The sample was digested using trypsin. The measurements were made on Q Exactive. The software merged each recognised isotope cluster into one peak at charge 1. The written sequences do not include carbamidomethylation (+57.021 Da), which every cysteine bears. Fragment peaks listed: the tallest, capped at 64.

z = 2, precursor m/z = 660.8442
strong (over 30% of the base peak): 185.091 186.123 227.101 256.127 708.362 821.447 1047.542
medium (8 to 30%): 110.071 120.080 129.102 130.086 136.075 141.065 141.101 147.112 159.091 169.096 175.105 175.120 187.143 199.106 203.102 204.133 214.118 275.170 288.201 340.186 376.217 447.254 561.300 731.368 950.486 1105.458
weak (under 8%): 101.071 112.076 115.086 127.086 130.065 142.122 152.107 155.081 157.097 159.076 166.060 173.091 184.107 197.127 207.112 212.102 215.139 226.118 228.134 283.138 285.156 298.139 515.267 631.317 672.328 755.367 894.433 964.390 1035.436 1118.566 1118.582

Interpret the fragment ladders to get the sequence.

The precursor at m/z 660.8442, charge 2+, has a neutral mass of 1319.674 Da.

y ladder as read from the C-terminus, with water plus a proton (19.018) as the base:
y1 147.112: +128.094 = K
y2 204.133: +57.021 = G
y3 275.170: +71.037 = A
y4 376.217: +101.047 = T
y5 447.254: +71.037 = A
y6 561.300: +114.046 = N
y7 708.362: +147.062 = F
y8 821.447: +113.085 = L/I
y9 950.486: +129.039 = E
y10 1047.542: +97.056 = P
y11 1118.582: +71.040 = A
Step from the last y ion to MH+: 202.10 = possibly T + T

So far the sequence reads <202.10>APELFNATAGK, with masses in place of the unread parts. Mass does not tell L from I, so L stands for either.

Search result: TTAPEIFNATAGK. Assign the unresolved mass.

202.10 = TT (calculated 202.095)
Whole peptide: calculated 1319.672 Da, measured 1319.674.

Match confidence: 99%
Explained peaks: 147.112 y1 +K, 204.133 y2 +G, 275.170 y3 +A, 376.217 y4 +T, 447.254 y5 +A, 561.300 y6 +N, 708.362 y7 +F, 821.447 y8 +I, 950.486 y9 +E, 1047.542 y10 +P, 1118.582 y11 +A, 203.102 b2 +TT, 129.102 y1-H2O, 130.086 y1-NH3, 186.123 y2-H2O, 515.267 y10-H2O++, 185.091 b2-H2O, 256.127 b3-H2O, 175.105 a2, 141.101 internal-AP-CO, 155.081 internal-TA-H2O, 169.096 internal-AP, 173.091 internal-TA, 199.106 internal-PE-CO, 227.101 internal-PE, 298.139 internal-APE, 340.186 internal-PEI, 672.328 internal-PEIFNA, 120.080 imm F